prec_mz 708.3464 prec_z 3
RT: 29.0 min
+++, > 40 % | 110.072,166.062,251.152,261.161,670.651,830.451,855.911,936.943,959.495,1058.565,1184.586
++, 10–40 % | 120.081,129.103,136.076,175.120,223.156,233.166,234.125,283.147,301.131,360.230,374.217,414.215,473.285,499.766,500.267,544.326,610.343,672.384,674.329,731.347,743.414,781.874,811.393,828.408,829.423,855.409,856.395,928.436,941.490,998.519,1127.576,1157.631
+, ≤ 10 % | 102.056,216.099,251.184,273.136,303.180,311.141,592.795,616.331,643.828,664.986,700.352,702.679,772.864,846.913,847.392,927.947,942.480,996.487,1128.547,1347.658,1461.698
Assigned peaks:
| m/z | ion |
|---|---|
| 102.06 | Imm-E |
| 110.07 | Imm-H |
| 120.08 | Imm-F |
| 136.08 | Imm-Y |
| 175.12 | y1 |
| 216.10 | int(TN) |
| 223.16 | a2 |
| 251.15 | b2 |
| 273.14 | int(HY-CO) |
| 283.15 | int(YF-CO) |
| 301.13 | int(HY) |
| 303.18 | y2 |
| 311.14 | int(YF) |
| 374.22 | y3 |
| 414.22 | b3 |
| 473.29 | y4 |
| 499.77 | y8^2+ |
| 500.27 | y8^2+ isotope |
| 592.80 | y10^2+ |
| 610.34 | y5 |
| 670.65 | y16^3+ |
| 674.33 | y11^2+ |
| 702.68 | precursor-NH3^3+ |
| 731.35 | y12^2+ |
| 772.86 | y13-H2O^2+ |
| 781.87 | y13^2+ |
| 811.39 | y6-NH3 |
| 828.41 | y6 |
| 855.41 | y14^2+ |
| 855.91 | y14^2+ isotope |
| 927.95 | y15-H2O^2+ |
| 928.44 | y15-NH3^2+ |
| 936.94 | y15^2+ |
| 941.49 | y7 |
| 998.52 | y8 |
| 1127.58 | y9 |
| 1184.59 | y10 |
| 1347.66 | y11 |
| 1461.70 | y12 |
Best match: IHYFTNYGEGLW[+31.9898]HVAQR
Est. probability: 90%
Mass error: +7.2 ppm
Matched intensity: 62%
Bonds covered: 16 of 16
Measured neutral mass: 2122.017 Da
Stretches of unproven order: none

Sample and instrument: Sampled organism(s): Desulfofundulus sp. TPOSR. Sample details: strain: TPOSR (DSM 110707); genome: GCF_011393055.1; material: cells; treatment: lactate (20 mM) as electron donor; time: mid-exponential phase. The sample was digested using trypsin. Instrument and fragmentation method: Orbitrap Exploris 480, HCD.